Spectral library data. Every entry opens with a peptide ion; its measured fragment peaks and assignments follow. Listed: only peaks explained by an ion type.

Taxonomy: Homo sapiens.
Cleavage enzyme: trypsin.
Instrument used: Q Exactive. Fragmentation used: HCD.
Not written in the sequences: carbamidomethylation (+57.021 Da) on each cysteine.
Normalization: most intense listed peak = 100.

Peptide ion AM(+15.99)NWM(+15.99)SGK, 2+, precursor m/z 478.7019
129.102 <47>(y1-H2O) 130.086 <15>(y1-NH3)
147.113 <22>(y1) 155.081 <43>(b2-CH4SO)
186.123 <5>(y2-H2O) 204.134 <16>(y2)
219.080 <39>(b2) 269.124 <9>(b3-CH4SO)
273.154 <5>(y3-H2O) 291.166 <40>(y3)
333.122 <9>(b3) 374.203 <20>(y4-CH4SO)
411.184 <15>(y7-CH4SO^2) 434.670 <10>(y7-NH3^2)
438.202 <41>(y4) 443.182 <11>(y7^2)
446.702 <35>(precursor-CH4SO^2) 448.164 <16>(int. M(+15.99)NW)
560.282 <19>(y5-CH4SO) 624.280 <38>(y5)
674.324 <75>(y6-CH4SO) 720.310 <5>(y6-H2O)
721.296 <15>(y6-NH3) 738.322 <100>(y6)
821.359 <8>(y7-CH4SO) 885.356 <5>(y7)
Conf.: 99%

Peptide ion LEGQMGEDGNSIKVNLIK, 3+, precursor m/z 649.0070
101.071 <9>(immonium Q) 102.055 <12>(immonium E)
129.102 <31>(y1-H2O) 130.086 <16>(y1-NH3)
147.113 <39>(y1) 186.087 <45>(int. GQ)
215.139 <100>(a2) 243.134 <72>(b2)
260.197 <20>(y2) 297.119 <20>(int. EGQ-H2O)
300.155 <10>(b3) 315.129 <14>(int. EGQ)
428.214 <9>(b4) 455.297 <9>(int. IKVN)
487.323 <17>(y4) 543.336 <12>(y10^2)
586.391 <14>(y5) 600.850 <15>(y11^2)
693.881 <54>(y13^2) 714.486 <22>(y6)
759.401 <42>(y14^2) 814.919 <9>(y15-NH3^2)
827.567 <10>(y7) 843.430 <11>(y16-NH3^2)
851.942 <25>(y16^2) 914.601 <12>(y8)
1085.666 <16>(y10) 1200.696 <17>(y11)
1386.761 <16>(y13) 1517.802 <9>(y14)
Conf.: 99%

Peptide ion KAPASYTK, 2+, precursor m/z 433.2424
101.108 <4>(a1) 129.102 <100>(y1-H2O)
130.086 <10>(y1-NH3) 136.076 <2>(immonium Y)
147.112 <13>(y1) 182.128 <3>(b2-H2O)
183.113 <4>(b2-NH3) 200.139 <5>(b2)
248.160 <4>(y2) 256.129 <4>(int. PAS)
333.676 <17>(y6^2) 411.223 <3>(y3)
419.192 <3>(int. PASY) 498.255 <7>(y4)
520.241 <3>(int. PASYT) 569.292 <7>(y5)
648.332 <3>(y6-H2O) 666.344 <51>(y6)
737.382 <14>(y7)
Conf.: 99%

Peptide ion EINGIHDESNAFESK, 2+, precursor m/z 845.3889
102.055 <7>(a1) 110.071 <16>(immonium H)
120.081 <29>(immonium F) 129.102 <32>(y1-H2O)
130.086 <12>(y1-NH3) 147.112 <22>(y1)
172.071 <9>(int. NG) 215.139 <28>(a2)
216.134 <13>(y2-H2O) 225.123 <6>(b2-H2O)
234.144 <71>(y2) 243.134 <10>(b2)
277.118 <6>(int. FE) 285.155 <7>(int. ING)
339.166 <18>(b3-H2O) 345.176 <25>(y3-H2O)
363.186 <20>(y3) 396.187 <21>(b4-H2O)
414.198 <27>(b4) 510.255 <21>(y4)
581.291 <9>(y5) 582.250 <42>(y10^2)
590.764 <6>(b11^2) 646.328 <6>(b6-H2O)
664.340 <11>(b6) 667.302 <11>(y12^2)
715.812 <9>(y13-NH3^2) 724.324 <25>(y13^2)
761.358 <7>(b7-H2O) 779.366 <10>(b7)
780.865 <6>(y14^2) 782.366 <14>(y7)
836.380 <52>(precursor-H2O^2) 890.397 <8>(b8-H2O)
908.407 <8>(b8) 911.408 <22>(y8)
1026.434 <46>(y9) 1091.471 <10>(b10-H2O)
1109.481 <11>(b10) 1145.484 <14>(y10-H2O)
1162.509 <16>(b11-H2O) 1163.494 <100>(y10)
1180.520 <31>(b11) 1276.577 <7>(y11)
1309.578 <7>(b12-H2O) 1310.565 <7>(b12-NH3)
1327.588 <15>(b12) 1333.598 <12>(y12)
1438.615 <8>(b13-H2O) 1447.641 <12>(y13)
1456.630 <16>(b13)
Conf.: 99%

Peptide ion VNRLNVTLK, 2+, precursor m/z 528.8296
112.087 <6>(immonium R-NH3) 129.102 <100>(y1-H2O)
130.086 <59>(y1-NH3) 147.112 <89>(y1)
186.124 <9>(a2) 242.186 <5>(y2-H2O)
260.196 <29>(y2) 299.176 <6>(b5^2)
361.244 <10>(y3) 370.219 <8>(b3)
390.229 <10>(b7-H2O^2) 399.234 <18>(b7^2)
597.345 <31>(b5) 668.418 <30>(a6)
696.413 <33>(b6) 769.467 <18>(a7)
779.450 <36>(b7-H2O) 797.460 <62>(b7)
882.549 <43>(a8) 910.544 <34>(b8)
Conf.: 99%

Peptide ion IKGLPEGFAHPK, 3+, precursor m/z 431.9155
102.055 <16>(immonium E) 110.071 <31>(immonium H)
120.081 <54>(immonium F) 129.102 <100>(y1-H2O)
130.086 <24>(y1-NH3) 147.112 <37>(y1)
226.155 <9>(y2-H2O) 244.165 <47>(y2)
284.123 <5>(int. PEG) 299.207 <15>(b3)
300.168 <5>(y5^2) 356.170 <8>(int. FAH)
381.223 <10>(y3) 384.295 <9>(a4)
396.260 <4>(int. KGLP) 405.175 <5>(int. EGFA)
412.291 <11>(b4) 413.193 <21>(int. GFAH)
441.726 <24>(y8^2) 452.261 <24>(y4)
599.328 <12>(y5) 639.286 <9>(int. PEGFAH)
656.350 <46>(y6) 767.383 <10>(y7-H2O)
785.391 <15>(y7) 882.447 <16>(y8)
Conf.: 99%